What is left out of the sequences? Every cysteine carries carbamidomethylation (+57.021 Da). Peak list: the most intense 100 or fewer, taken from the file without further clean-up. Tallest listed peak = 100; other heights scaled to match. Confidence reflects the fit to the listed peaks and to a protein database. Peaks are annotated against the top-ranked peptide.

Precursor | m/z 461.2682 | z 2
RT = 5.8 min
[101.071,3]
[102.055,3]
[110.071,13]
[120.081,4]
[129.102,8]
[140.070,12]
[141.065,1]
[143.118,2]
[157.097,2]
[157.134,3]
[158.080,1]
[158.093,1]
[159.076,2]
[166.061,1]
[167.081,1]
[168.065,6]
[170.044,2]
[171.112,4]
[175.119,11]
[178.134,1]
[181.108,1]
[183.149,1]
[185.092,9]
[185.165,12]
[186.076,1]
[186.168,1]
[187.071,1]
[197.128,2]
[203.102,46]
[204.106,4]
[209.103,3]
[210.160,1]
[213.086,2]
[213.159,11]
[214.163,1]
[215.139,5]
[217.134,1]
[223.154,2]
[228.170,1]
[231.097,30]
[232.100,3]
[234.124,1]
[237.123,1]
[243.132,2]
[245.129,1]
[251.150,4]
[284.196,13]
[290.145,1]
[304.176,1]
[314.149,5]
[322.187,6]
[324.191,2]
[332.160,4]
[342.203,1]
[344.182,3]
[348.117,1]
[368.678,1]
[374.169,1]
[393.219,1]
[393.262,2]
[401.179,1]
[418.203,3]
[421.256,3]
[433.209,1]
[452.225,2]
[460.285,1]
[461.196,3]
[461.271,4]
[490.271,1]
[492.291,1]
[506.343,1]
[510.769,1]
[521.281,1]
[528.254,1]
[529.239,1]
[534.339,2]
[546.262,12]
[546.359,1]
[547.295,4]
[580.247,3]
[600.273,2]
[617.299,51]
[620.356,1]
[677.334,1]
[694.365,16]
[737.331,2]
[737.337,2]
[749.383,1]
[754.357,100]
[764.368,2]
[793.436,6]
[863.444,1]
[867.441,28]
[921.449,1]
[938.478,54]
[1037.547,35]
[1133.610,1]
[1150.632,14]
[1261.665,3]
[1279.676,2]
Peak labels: 175.119: y1 +R; 322.187: y2 +F; 490.271: y4 +PA; 547.295: y5 +G; 694.365: y6 +F; 793.436: y7 +V; 228.170: b2 +KV; 158.093: y1-NH3; 304.176: y2-H2O; 677.334: y6-NH3; 210.160: b2-H2O; 461.271: prec++; 120.081: imm(F)
Top candidate: KVFGPAFR
Confidence in the match: high, 90%
Also possible: -
Modifications: none | Molecular formula: C45H68N12O9 | Theoretical neutral mass: 920.5232 Da | Share of listed intensity explained: 9% | Backbone bonds with an ion: 6 of 7 | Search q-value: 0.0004 | Measured neutral mass: 920.522 Da | Residues whose order the peaks leave open: P5-A6

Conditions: Experimental condition: material: cells. Digestion was done with trypsin. The measurements were made on Orbitrap Fusion Lumos.